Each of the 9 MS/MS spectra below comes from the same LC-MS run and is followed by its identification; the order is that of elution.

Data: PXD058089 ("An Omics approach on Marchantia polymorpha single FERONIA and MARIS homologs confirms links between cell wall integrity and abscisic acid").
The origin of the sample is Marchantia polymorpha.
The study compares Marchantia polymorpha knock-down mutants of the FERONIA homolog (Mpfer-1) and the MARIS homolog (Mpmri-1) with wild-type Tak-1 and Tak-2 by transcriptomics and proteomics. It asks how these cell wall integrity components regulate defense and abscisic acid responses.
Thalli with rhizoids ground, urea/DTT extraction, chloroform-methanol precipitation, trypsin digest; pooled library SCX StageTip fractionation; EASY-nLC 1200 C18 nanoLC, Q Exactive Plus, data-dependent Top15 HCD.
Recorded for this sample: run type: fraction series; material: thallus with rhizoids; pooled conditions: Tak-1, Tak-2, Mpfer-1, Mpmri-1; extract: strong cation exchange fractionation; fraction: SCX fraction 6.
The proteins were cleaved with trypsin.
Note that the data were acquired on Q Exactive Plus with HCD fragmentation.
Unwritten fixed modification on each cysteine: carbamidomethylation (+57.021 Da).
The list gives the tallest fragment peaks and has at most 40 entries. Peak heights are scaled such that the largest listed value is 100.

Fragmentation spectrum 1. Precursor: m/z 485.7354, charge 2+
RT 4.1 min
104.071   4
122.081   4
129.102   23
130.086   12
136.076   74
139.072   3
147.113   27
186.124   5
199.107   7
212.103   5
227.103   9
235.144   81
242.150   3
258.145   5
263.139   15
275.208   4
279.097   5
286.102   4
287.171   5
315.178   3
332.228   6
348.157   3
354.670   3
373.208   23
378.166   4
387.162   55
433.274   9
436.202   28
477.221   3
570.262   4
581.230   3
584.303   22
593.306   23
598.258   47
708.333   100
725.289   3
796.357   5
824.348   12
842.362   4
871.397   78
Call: VYDCTGKK
Estimated probability: 99%
Modified residues: only the fixed ones
Chemical formula: C41H67N11O14S
Theoretical neutral mass: 969.4590 Da
Error: -2.8 ppm
Share of listed intensity explained: 69%
Measured neutral mass: 969.456 Da
Residues the ladder does not order: none
Assigned peaks: 147.113 y(1); 275.208 y(2); 332.228 y(3); 433.274 y(4); 593.306 y(5); 708.333 y(6); 354.670 y(6)^2+; 871.397 y(7); 436.202 y(7)^2+; 263.139 b(2); 378.166 b(3); 129.102 y(1)-H2O; 130.086 y(1)-NH3; 235.144 a(2); 477.221 p-NH3^2+; 186.124 internal-GK; 279.097 internal-YD; 287.171 internal-TGK; 136.076 imm(Y)
Another precursor seems to contribute: RDDPNPEK (2+, m/z 485.73): 373.208 y(3); 387.162 b(3); 584.303 y(5); 598.258 b(5); 824.348 b(7)

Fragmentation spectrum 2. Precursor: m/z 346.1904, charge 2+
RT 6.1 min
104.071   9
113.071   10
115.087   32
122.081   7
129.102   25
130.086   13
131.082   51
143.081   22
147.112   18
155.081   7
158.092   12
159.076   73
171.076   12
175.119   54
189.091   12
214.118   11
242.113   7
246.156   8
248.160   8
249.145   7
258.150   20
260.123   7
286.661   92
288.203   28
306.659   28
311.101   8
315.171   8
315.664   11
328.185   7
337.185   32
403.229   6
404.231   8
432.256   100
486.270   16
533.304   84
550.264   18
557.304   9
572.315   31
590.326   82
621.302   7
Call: TGTSGLR
Estimated probability: 95%
Modified residues: none
Chemical formula: C27H50N10O11
Theoretical neutral mass: 690.3661 Da
Error: +0.3 ppm
Share of listed intensity explained: 67%
Measured neutral mass: 690.366 Da
Residues the ladder does not order: S4-G5
Assigned peaks: 175.119 y(1); 288.203 y(2); 432.256 y(4); 533.304 y(5); 590.326 y(6); 159.076 b(2); 260.123 b(3); 158.092 y(1)-NH3; 258.150 y(5)-H2O^2+; 572.315 y(6)-H2O; 286.661 y(6)-H2O^2+; 242.113 b(3)-H2O; 131.082 a(2); 337.185 p-H2O^2+

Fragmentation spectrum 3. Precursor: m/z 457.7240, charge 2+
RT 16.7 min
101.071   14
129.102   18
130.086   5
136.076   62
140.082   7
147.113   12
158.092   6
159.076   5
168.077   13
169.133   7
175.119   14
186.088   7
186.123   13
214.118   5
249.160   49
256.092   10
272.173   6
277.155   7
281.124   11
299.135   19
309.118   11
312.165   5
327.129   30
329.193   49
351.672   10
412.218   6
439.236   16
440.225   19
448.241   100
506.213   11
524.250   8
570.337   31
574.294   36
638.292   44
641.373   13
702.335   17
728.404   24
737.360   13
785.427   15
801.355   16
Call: LYNTM(+15.99)TR
Estimated probability: 99%
Modified residues: oxidation on M5
Chemical formula: C38H63N11O13S
Theoretical neutral mass: 913.4328 Da
Error: +0.8 ppm
Share of listed intensity explained: 33%
Measured neutral mass: 913.433 Da
Residues the ladder does not order: T4-T6
Assigned peaks: 175.119 y(1); 524.250 y(4); 638.292 y(5); 801.355 y(6); 277.155 b(2); 158.092 y(1)-NH3; 574.294 y(5)-CH4SO; 737.360 y(6)-CH4SO; 249.160 a(2); 136.076 imm(Y)
Another precursor seems to contribute: QGSALQGPR (2+, m/z 457.25): 186.088 b(2); 272.173 y(2); 329.193 y(3); 570.337 y(5); 641.373 y(6); 728.404 y(7); 785.427 y(8)

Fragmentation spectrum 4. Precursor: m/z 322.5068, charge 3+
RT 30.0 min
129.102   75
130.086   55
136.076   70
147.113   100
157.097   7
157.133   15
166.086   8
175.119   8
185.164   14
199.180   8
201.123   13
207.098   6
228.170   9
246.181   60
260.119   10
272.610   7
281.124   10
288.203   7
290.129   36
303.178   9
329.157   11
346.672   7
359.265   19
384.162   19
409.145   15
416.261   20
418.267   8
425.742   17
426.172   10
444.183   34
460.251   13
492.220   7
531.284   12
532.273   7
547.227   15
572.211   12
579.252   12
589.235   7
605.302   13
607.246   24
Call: DGRDYLVK
Estimated probability: 99%
Modified residues: none
Chemical formula: C42H68N12O14
Theoretical neutral mass: 964.4978 Da
Error: +0.8 ppm
Share of listed intensity explained: 63%
Measured neutral mass: 964.499 Da
Residues the ladder does not order: G2-R3
Assigned peaks: 147.113 y(1); 246.181 y(2); 359.265 y(3); 425.742 y(7)^2+; 329.157 b(3); 444.183 b(4); 607.246 b(5); 129.102 y(1)-H2O; 130.086 y(1)-NH3; 228.170 y(2)-H2O; 426.172 b(4)-H2O; 589.235 b(5)-H2O; 579.252 a(5); 492.220 internal-GRDY; 136.076 imm(Y)

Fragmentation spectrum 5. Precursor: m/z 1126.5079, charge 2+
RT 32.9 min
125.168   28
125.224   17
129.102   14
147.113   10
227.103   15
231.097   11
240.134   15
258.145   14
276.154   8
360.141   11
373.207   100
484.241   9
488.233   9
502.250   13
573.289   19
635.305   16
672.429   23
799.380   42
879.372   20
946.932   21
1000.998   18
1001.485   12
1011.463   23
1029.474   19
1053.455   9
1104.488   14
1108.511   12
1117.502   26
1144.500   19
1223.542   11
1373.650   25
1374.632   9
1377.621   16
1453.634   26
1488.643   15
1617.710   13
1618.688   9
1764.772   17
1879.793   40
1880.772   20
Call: TEEKFEDTKDTEPEAEPEK
Estimated probability: 99%
Modified residues: none
Chemical formula: C95H146N22O41
Theoretical neutral mass: 2251.0016 Da
Error: -0.1 ppm
Share of listed intensity explained: 74%
Measured neutral mass: 2251.001 Da
Residues the ladder does not order: T1-E2, E6-D7, T8-K9, T11-E12, P13-E14
Assigned peaks: 147.113 y(1); 276.154 y(2); 373.207 y(3); 502.250 y(4); 573.289 y(5); 799.380 y(7); 1029.474 y(9); 1144.500 y(10); 1373.650 y(12); 1617.710 y(14); 1764.772 y(15); 946.932 y(16)^2+; 1011.463 y(17)^2+; 231.097 b(2); 360.141 b(3); 488.233 b(4); 635.305 b(5); 879.372 b(7); 1108.511 b(9); 1223.542 b(10); 1453.634 b(12); 1879.793 b(16); 1053.455 b(18)^2+; 129.102 y(1)-H2O; 258.145 y(2)-H2O; 484.241 y(4)-H2O; 1117.502 p-H2O^2+; 227.103 internal-EP

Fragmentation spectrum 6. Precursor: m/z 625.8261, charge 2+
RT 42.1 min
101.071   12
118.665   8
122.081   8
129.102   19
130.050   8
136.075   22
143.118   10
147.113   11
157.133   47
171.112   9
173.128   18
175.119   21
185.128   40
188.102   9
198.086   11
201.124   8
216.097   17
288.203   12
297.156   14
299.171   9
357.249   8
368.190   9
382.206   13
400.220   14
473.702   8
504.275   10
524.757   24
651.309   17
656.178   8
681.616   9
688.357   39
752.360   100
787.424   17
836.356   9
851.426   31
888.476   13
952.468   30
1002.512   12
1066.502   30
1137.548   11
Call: LANTVTM(+15.99)SELR
Estimated probability: 99%
Modified residues: oxidation on M7
Chemical formula: C51H91N15O19S
Theoretical neutral mass: 1249.6336 Da
Error: +3.2 ppm
Share of listed intensity explained: 76%
Measured neutral mass: 1249.638 Da
Residues the ladder does not order: S8-E9
Assigned peaks: 175.119 y(1); 288.203 y(2); 504.275 y(4); 651.309 y(5); 752.360 y(6); 851.426 y(7); 952.468 y(8); 1066.502 y(9); 1137.548 y(10); 185.128 b(2); 299.171 b(3); 400.220 b(4); 688.357 y(6)-CH4SO; 787.424 y(7)-CH4SO; 888.476 y(8)-CH4SO; 1002.512 y(9)-CH4SO; 524.757 y(9)-H2O^2+; 382.206 b(4)-H2O; 157.133 a(2); 173.128 internal-TV-CO; 188.102 internal-NT-CO; 198.086 internal-NT-H2O; 201.124 internal-TV; 216.097 internal-NT

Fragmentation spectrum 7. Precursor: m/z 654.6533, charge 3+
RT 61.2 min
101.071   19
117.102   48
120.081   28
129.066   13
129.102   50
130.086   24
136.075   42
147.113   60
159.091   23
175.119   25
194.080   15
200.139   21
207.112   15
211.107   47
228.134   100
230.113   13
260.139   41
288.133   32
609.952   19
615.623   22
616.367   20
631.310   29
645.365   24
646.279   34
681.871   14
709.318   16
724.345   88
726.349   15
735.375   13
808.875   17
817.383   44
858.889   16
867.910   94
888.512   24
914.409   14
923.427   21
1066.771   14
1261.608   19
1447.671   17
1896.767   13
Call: VQTWGEDEESGKLENLK
Estimated probability: 90%
Modified residues: none
Chemical formula: C84H132N22O32
Theoretical neutral mass: 1960.9378 Da
Error: +0.1 ppm
Share of listed intensity explained: 67%
Measured neutral mass: 1960.938 Da
Residues the ladder does not order: V1-Q2, G5-E6, D7-E9, S10-K12, L13-L16
Assigned peaks: 147.113 y(1); 616.367 y(5); 888.512 y(8); 1261.608 y(11); 631.310 y(11)^2+; 1447.671 y(13); 724.345 y(13)^2+; 817.383 y(14)^2+; 867.910 y(15)^2+; 228.134 b(2); 129.102 y(1)-H2O; 130.086 y(1)-NH3; 808.875 y(14)-NH3^2+; 923.427 y(16)-NH3^2+; 211.107 b(2)-NH3; 200.139 a(2); 230.113 internal-QT; 260.139 internal-TW-CO; 288.133 internal-TW; 101.071 imm(Q); 159.091 imm(W)

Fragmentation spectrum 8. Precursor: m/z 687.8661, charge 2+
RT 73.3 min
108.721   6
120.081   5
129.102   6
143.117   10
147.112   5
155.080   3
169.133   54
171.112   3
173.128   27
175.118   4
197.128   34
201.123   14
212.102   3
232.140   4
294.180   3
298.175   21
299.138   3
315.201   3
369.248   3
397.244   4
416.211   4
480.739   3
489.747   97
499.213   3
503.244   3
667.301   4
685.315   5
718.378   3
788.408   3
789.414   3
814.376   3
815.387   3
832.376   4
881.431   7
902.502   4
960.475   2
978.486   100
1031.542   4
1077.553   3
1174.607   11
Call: SLPVPGSEQSVFK
Estimated probability: 99%
Modified residues: none
Chemical formula: C62H99N15O20
Theoretical neutral mass: 1373.7191 Da
Error: -1.0 ppm
Share of listed intensity explained: 84%
Measured neutral mass: 1373.718 Da
Residues the ladder does not order: S1-L2, G6-V11
Assigned peaks: 147.112 y(1); 294.180 y(2); 881.431 y(8); 978.486 y(9); 489.747 y(9)^2+; 1077.553 y(10); 1174.607 y(11); 201.123 b(2); 298.175 b(3); 397.244 b(4); 129.102 y(1)-H2O; 960.475 y(9)-H2O; 480.739 y(9)-H2O^2+; 173.128 a(2); 369.248 a(4); 155.080 internal-PG; 169.133 internal-PV-CO; 197.128 internal-PV; 499.213 internal-PGSEQ; 120.081 imm(F)

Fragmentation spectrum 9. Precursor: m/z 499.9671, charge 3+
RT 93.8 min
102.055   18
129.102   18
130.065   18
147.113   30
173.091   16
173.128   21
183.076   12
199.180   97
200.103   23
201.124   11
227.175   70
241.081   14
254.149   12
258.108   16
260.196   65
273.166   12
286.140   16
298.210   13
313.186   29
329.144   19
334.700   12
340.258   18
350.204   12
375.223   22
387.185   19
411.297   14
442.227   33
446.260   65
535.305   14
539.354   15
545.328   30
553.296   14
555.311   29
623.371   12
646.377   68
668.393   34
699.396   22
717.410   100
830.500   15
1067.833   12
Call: LLIAQEIATVADLK
Estimated probability: 99%
Modified residues: none
Chemical formula: C68H120N16O21
Theoretical neutral mass: 1496.8814 Da
Error: -1.3 ppm
Share of listed intensity explained: 86%
Measured neutral mass: 1496.879 Da
Residues the ladder does not order: none
Assigned peaks: 147.113 y(1); 260.196 y(2); 375.223 y(3); 446.260 y(4); 545.328 y(5); 273.166 y(5)^2+; 646.377 y(6); 717.410 y(7); 830.500 y(8); 227.175 b(2); 340.258 b(3); 411.297 b(4); 539.354 b(5); 668.393 b(6); 129.102 y(1)-H2O; 699.396 y(7)-H2O; 350.204 y(7)-H2O^2+; 199.180 a(2); 173.091 internal-AT; 173.128 internal-TV-CO; 200.103 internal-AQ; 201.124 internal-TV; 258.108 internal-QE; 286.140 internal-VAD; 298.210 internal-LIA; 313.186 internal-IAQ; 329.144 internal-AQE; 387.185 internal-TVAD; 442.227 internal-IAQE; 102.055 imm(E)